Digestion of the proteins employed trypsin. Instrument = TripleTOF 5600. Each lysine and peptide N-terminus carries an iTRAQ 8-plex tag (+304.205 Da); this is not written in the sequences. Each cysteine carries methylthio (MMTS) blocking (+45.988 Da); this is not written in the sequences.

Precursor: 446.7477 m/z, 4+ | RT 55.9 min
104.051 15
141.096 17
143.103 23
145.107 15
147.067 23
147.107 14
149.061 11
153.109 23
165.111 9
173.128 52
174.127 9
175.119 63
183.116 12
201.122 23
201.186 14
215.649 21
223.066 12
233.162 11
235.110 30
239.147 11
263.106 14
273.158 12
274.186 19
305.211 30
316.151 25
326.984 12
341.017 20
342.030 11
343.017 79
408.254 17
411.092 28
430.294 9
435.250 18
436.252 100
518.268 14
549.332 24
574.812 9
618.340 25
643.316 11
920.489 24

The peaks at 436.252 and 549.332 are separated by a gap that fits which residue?
A difference of 113.080 is observed; it matches leucine or isoleucine (L/I), residue mass 113.084.

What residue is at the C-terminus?
Arginine, i.e. R.

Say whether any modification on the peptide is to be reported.
None.

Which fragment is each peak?
175.119 y1, 430.294 y3, 215.649 y3^2, 273.158 y4^2, 920.489 y7, 518.268 y8^2, 574.812 y9^2, 436.252 b1, 549.332 b2, 643.316 y5-NH3, 408.254 a1, 316.151 SLD internal, 104.051 imm M, 305.211 cleaved tag

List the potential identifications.
MLSLDFLDDVRR - 99%